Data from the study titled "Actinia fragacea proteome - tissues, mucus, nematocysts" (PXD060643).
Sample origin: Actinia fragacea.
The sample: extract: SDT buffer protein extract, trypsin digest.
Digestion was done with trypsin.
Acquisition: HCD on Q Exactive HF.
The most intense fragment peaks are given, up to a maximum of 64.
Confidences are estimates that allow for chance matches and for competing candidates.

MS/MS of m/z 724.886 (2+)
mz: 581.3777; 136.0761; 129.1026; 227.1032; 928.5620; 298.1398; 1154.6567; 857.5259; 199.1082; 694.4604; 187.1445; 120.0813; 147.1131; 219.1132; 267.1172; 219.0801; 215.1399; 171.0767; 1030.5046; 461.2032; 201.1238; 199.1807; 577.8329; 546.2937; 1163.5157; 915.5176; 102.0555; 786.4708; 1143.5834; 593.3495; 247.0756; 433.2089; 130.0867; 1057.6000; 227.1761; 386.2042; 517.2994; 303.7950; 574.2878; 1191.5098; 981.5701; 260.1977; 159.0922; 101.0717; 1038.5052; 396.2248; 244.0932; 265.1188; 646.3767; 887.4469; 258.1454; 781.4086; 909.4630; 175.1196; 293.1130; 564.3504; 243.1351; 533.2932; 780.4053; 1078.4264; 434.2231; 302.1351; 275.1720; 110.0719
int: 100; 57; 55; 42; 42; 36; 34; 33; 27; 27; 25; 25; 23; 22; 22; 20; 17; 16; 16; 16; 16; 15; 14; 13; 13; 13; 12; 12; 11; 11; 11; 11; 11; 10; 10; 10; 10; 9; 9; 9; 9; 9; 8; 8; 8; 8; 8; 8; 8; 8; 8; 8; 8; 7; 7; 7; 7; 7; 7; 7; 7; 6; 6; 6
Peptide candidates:
  YMPEAYLPPVLR, 0.99
Mods: none
Monoisotopic mass: 1447.7534 Da
Bonds covered: 7 of 11
Source protein: CSC1-like protein 2 isoform X1 (LOC116296501, A0A6P8I6N7)
Position in protein: 746-757
Precursor neutral mass: 1447.757 Da
Order not fixed by the main ion series: Y1-M2, P8-L11
Labelled peaks: imm. E = 102.0555; imm. Y = 136.0761; y1+ = 175.1196; a2+ = 267.1172; int. PEA = 298.1398; int. PEAY = 461.2032; y5-NH3+ = 564.3504; int. PEAYL = 574.2878; y10++ = 577.8329; y5+ = 581.3777; y6+ = 694.4604; y7+ = 857.5259; y8+ = 928.5620; y9+ = 1057.6000; y10+ = 1154.6567